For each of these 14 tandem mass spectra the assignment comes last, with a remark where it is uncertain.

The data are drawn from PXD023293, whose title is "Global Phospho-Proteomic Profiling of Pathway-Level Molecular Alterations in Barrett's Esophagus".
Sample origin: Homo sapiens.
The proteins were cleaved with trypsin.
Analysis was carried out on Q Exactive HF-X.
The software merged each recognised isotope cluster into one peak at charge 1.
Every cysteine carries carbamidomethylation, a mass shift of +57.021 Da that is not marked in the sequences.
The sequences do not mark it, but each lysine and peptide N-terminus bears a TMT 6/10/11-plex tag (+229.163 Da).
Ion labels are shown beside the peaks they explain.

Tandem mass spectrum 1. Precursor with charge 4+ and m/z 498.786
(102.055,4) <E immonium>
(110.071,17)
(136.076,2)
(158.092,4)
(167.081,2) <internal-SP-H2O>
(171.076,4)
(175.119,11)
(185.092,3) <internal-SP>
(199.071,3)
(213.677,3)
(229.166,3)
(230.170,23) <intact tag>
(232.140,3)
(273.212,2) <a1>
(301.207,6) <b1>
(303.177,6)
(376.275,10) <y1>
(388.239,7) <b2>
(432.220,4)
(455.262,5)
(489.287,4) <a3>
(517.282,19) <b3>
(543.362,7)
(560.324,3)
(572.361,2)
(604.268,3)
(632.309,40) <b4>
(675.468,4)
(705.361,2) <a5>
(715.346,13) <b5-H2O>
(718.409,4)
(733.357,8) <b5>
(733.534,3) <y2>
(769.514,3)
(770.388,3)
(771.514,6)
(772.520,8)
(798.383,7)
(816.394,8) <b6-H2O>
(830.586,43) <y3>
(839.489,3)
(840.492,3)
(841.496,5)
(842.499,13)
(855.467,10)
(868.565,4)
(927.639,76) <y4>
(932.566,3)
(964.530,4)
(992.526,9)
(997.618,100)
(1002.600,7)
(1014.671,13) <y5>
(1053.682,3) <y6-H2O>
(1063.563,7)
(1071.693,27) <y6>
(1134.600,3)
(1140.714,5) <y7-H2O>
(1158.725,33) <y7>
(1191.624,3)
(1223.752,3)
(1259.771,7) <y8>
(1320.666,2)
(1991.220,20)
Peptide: ASEDTTSGSPPKK
Est. probability: 0.99
Other possibilities: -
Molecular formula: C77[13C]12H149N18[15N]3O29
Organism: Homo sapiens
Measured neutral mass: 1991.115 Da
Order not shown by the fragments: none

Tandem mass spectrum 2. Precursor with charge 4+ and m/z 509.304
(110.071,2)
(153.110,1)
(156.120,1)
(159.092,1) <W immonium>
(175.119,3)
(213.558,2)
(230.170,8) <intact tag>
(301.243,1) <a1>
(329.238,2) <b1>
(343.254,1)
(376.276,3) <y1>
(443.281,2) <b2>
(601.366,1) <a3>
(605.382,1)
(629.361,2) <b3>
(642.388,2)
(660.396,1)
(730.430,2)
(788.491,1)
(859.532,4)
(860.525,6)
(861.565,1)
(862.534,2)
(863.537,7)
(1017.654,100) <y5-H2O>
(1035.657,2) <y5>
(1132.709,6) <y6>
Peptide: VNWATTPSSQKK
Est. probability: 0.99
Other possibilities: -
Molecular formula: C83[13C]12H155N20[15N]3O25
Measured neutral mass: 2033.187 Da
Order not shown by the fragments: A4-T6, S8-K11

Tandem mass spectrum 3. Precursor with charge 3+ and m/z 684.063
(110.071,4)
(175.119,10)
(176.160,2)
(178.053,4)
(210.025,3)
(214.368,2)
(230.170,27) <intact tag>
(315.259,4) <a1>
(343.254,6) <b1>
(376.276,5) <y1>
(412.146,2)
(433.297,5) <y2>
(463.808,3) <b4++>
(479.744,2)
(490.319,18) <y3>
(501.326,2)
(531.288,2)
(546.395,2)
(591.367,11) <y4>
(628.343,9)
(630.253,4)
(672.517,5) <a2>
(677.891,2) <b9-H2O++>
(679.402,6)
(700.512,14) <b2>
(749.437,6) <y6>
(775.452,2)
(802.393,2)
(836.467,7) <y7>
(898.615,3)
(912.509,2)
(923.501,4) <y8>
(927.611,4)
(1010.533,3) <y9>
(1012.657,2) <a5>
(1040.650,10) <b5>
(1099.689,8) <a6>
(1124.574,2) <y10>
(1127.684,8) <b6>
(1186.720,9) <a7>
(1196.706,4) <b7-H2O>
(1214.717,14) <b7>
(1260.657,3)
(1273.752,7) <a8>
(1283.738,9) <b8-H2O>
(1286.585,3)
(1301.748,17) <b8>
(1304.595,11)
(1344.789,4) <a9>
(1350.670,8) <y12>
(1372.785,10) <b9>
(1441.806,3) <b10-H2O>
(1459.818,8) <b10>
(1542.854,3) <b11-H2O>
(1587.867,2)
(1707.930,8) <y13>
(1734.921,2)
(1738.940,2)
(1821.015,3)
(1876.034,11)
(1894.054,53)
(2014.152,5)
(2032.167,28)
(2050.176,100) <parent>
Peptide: IKPENSSSASTGGK
Est. probability: 0.99
Other possibilities: -
Molecular formula: C79[13C]12H155N20[15N]3O29
Organism: Homo sapiens
Measured neutral mass: 2049.167 Da
Order not shown by the fragments: P3-E4

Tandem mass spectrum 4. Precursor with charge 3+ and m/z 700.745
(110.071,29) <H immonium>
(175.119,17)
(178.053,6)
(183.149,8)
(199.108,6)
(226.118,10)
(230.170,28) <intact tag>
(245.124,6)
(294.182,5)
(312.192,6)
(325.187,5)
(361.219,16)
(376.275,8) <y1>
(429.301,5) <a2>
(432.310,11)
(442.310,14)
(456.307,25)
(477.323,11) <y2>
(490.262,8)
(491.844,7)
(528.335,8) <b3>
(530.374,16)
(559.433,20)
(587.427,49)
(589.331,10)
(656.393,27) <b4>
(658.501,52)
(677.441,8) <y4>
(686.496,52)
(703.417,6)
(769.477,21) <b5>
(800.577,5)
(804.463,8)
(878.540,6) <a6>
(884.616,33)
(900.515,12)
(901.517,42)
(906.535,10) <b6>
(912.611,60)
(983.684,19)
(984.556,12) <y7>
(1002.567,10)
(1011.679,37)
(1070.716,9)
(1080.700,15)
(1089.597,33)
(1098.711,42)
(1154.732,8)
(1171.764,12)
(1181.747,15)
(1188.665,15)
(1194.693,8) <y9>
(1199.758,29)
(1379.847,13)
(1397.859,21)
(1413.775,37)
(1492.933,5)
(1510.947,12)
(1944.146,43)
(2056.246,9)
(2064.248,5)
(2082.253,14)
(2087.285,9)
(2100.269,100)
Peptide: QVAQLHPLSGYSITK
Est. probability: 0.90
Other possibilities: -
Molecular formula: C90[13C]8H160N22[15N]2O26
Organism: Homo sapiens
Measured neutral mass: 2099.213 Da
Order not shown by the fragments: Q1-A3, P7-L8, S9-Y11, S12-I13

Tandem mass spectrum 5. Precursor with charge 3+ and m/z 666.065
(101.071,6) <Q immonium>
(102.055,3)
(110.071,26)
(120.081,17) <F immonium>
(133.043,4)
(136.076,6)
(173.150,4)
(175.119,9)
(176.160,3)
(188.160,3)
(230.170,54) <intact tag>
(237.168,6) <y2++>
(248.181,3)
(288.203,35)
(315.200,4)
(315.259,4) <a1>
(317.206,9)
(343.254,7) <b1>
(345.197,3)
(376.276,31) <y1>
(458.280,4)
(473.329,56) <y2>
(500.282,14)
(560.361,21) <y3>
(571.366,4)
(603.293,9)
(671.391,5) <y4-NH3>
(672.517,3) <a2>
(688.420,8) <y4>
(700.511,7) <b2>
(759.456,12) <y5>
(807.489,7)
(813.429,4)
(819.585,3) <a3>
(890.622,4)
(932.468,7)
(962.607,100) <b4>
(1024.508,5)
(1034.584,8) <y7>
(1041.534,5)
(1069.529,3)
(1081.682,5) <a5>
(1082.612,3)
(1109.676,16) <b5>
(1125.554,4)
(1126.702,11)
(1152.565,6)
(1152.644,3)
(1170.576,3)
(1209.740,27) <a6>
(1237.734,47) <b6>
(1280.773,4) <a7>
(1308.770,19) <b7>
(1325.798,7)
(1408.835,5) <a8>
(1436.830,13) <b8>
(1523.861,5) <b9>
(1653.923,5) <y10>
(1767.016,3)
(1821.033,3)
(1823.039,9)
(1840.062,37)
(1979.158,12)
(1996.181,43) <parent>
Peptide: LKFDFQAQSPK
Est. probability: 0.99
Other possibilities: -
Molecular formula: C85[13C]12H153N18[15N]3O23
Organism: Homo sapiens
Measured neutral mass: 1995.173 Da
Order not shown by the fragments: F3-D4

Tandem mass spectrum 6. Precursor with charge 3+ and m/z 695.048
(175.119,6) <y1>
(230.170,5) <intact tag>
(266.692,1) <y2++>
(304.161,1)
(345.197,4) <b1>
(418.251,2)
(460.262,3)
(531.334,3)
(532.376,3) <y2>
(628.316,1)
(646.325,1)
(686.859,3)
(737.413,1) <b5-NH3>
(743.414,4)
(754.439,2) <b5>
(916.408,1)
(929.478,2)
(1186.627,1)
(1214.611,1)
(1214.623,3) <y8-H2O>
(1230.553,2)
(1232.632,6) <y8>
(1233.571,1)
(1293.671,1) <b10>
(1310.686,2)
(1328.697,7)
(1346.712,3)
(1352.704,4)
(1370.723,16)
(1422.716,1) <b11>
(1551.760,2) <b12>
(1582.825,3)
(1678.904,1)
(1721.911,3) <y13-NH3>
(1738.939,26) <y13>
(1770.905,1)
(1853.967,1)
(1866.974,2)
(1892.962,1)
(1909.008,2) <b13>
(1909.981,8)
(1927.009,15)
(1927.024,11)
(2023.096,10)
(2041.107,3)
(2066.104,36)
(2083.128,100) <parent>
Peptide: DGPVRPQNAEEEKR
Est. probability: 0.99
Other possibilities: -
Molecular formula: C82[13C]8H149N25[15N]2O29
Organism: Homo sapiens
Measured neutral mass: 2082.122 Da
Order not shown by the fragments: G2-R5, Q7-E10

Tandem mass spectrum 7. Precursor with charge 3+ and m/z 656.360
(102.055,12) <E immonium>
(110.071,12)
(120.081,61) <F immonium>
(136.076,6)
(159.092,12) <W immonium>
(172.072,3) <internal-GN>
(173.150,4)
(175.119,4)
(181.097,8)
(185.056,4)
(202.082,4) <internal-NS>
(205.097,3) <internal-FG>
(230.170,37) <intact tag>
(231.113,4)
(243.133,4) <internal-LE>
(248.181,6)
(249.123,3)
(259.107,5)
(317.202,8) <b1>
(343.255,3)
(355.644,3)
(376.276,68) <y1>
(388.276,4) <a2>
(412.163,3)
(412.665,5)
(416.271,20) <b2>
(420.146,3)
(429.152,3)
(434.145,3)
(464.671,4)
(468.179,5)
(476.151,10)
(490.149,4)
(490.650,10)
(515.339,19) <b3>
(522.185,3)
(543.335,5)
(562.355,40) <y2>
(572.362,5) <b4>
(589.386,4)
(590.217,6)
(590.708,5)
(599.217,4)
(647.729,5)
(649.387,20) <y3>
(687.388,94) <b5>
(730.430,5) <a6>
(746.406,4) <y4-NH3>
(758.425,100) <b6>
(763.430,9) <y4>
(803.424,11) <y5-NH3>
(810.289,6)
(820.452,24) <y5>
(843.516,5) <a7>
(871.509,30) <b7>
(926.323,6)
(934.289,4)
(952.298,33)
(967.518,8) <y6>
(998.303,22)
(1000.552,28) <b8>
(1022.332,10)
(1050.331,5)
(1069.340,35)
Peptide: SVVGDALEFGNSWK
Est. probability: 0.99
Other possibilities: -
Molecular formula: C84[13C]8H141N19[15N]2O26
Organism: Homo sapiens
Measured neutral mass: 1966.058 Da
Order not shown by the fragments: none

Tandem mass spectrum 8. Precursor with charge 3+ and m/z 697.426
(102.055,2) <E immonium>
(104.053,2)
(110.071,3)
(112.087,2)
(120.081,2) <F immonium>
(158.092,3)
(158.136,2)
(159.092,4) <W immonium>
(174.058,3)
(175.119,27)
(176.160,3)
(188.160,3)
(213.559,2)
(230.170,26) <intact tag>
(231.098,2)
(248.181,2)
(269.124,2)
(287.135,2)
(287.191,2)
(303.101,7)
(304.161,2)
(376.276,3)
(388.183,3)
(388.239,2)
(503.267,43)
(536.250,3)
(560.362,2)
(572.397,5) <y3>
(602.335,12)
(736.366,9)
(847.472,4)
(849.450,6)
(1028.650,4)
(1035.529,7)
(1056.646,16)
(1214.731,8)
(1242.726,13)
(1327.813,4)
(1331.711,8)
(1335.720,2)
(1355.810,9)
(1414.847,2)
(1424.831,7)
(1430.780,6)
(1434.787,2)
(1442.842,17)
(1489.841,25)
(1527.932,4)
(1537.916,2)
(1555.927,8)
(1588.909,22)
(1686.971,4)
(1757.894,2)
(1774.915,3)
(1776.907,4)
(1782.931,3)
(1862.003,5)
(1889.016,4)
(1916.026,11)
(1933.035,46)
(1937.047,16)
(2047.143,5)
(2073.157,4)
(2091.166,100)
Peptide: LEGWEVFAKPKV
Est. probability: 0.60
Other possibilities: none of these (0.40)
Measured neutral mass: 2089.256 Da

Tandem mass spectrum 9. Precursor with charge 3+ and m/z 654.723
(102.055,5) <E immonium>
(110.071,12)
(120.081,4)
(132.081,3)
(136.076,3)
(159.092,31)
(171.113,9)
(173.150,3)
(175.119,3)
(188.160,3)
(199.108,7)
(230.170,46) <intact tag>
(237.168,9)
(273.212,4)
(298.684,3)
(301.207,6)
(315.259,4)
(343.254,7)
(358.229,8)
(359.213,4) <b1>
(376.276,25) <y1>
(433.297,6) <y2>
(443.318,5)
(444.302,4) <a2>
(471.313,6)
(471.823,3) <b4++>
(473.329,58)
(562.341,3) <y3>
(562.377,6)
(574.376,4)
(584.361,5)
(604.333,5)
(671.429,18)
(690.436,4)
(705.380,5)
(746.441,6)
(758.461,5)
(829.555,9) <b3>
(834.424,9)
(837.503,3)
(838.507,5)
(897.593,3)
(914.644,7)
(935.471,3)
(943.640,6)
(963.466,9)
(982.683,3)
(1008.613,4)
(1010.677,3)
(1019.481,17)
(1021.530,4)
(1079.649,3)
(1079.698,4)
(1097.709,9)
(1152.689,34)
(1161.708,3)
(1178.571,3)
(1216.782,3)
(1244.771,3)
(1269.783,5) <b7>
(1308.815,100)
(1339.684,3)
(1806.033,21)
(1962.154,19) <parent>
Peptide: EIKLPTEMEGK
Est. probability: 0.90
Other possibilities: -
Molecular formula: C79[13C]12H155N16[15N]3O25S
Organism: Homo sapiens
Measured neutral mass: 1961.147 Da
Order not shown by the fragments: I2-K3, P5-E7

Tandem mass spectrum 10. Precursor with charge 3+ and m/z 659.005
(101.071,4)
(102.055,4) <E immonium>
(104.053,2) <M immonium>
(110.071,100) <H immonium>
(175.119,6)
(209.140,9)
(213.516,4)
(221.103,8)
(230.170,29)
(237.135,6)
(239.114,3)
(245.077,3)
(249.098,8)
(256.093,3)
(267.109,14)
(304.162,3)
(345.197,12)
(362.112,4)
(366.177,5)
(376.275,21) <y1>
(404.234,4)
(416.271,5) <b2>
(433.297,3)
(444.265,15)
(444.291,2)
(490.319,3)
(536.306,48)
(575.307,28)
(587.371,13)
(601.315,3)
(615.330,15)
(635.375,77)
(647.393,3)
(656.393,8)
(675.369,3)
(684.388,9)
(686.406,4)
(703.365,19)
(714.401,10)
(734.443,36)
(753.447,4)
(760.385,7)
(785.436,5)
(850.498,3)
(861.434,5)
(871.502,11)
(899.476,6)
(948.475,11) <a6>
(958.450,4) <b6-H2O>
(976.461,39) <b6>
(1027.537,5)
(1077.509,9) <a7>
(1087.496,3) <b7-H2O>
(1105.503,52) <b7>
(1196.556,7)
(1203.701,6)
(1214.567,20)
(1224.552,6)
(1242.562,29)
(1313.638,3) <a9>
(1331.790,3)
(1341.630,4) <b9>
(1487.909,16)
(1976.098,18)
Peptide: VSEMWNEVHEEK
Est. probability: 0.80
Other possibilities: none of these (0.20)
Measured neutral mass: 1973.993 Da

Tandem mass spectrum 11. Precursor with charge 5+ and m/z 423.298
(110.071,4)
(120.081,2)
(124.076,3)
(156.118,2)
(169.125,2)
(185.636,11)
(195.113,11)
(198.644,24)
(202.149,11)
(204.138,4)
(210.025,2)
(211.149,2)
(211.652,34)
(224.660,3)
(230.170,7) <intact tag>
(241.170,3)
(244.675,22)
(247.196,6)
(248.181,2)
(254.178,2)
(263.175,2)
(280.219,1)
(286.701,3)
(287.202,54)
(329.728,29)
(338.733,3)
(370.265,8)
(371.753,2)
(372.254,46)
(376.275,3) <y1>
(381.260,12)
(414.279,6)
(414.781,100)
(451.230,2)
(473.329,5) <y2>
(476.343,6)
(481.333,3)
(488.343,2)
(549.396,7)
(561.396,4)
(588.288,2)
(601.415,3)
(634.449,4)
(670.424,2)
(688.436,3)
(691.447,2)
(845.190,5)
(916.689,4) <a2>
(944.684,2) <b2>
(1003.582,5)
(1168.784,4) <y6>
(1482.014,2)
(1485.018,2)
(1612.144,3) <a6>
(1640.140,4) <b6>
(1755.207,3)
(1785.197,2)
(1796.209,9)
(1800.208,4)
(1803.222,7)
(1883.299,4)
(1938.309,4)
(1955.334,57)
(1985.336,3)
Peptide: KKPLKQPK
Est. probability: 0.90
Other possibilities: -
Molecular formula: C85[13C]20H183N18[15N]5O20
Organism: Homo sapiens
Measured neutral mass: 2111.454 Da
Order not shown by the fragments: K1-K2, P3-Q6

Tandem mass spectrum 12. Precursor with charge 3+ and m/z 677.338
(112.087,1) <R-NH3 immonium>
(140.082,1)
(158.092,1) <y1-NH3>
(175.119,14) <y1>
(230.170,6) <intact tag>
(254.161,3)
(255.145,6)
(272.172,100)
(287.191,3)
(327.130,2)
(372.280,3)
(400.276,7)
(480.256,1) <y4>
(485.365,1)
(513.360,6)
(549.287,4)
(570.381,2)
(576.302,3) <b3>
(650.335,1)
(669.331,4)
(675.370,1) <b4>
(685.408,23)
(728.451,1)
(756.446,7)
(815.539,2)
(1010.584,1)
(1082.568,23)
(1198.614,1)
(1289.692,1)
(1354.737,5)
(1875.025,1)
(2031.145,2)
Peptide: M[Oxidation]AQVATGM[Oxidation]GSNQITFGR
Est. probability: 0.90
Other possibilities: -
Molecular formula: C81[13C]4H141N24[15N]O28S2
Organism: Homo sapiens
Measured neutral mass: 2028.992 Da
Order not shown by the fragments: M1-Q3, A5-I13, T14-G16

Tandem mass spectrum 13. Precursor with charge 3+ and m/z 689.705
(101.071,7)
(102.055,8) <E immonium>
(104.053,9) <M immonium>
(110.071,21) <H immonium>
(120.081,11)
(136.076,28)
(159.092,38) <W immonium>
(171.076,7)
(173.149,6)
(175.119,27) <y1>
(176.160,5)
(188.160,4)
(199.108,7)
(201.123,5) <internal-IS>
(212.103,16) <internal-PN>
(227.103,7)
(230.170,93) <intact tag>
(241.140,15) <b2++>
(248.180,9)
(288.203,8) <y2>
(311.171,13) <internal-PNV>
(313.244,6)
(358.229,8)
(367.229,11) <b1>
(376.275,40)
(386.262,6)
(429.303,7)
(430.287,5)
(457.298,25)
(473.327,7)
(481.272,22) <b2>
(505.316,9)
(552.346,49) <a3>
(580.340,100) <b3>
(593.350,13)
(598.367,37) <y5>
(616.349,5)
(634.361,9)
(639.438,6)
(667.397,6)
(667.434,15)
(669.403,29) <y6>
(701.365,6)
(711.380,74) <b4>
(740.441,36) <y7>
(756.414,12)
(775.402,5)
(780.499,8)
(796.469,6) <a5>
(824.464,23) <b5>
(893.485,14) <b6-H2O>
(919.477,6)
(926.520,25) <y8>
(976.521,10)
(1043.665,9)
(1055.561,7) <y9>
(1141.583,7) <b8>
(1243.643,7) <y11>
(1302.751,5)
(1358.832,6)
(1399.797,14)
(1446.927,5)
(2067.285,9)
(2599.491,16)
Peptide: HNVMISTEWAAPNVLR
Est. probability: 0.99
Other possibilities: -
Molecular formula: C89[13C]4H148N25[15N]O25S
Organism: Homo sapiens
Measured neutral mass: 2066.093 Da
Order not shown by the fragments: S6-T7, P12-V14

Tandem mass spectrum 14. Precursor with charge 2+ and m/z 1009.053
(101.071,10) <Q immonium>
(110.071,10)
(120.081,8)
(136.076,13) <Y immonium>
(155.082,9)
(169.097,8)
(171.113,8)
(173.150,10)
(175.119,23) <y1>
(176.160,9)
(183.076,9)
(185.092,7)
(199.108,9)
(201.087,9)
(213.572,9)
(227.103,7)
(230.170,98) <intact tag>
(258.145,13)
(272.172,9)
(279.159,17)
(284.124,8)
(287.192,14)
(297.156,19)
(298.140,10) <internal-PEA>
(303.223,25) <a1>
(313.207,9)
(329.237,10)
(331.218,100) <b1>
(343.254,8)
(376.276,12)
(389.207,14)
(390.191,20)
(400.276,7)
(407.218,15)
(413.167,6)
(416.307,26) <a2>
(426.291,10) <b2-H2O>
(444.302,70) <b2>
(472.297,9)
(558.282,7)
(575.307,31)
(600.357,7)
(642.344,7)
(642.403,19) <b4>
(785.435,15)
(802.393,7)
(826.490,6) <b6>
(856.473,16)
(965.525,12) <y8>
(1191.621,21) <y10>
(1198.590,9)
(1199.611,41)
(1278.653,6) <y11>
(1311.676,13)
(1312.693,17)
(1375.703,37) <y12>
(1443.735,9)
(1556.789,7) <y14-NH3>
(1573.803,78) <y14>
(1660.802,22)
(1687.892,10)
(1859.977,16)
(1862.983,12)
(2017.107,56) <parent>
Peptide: TLPTPSPEAYQAMLLR
Est. probability: 0.90
Other possibilities: -
Molecular formula: C88[13C]4H150N21[15N]O26S
Measured neutral mass: 2016.091 Da
Order not shown by the fragments: P3-T4, P7-E8, A9-L15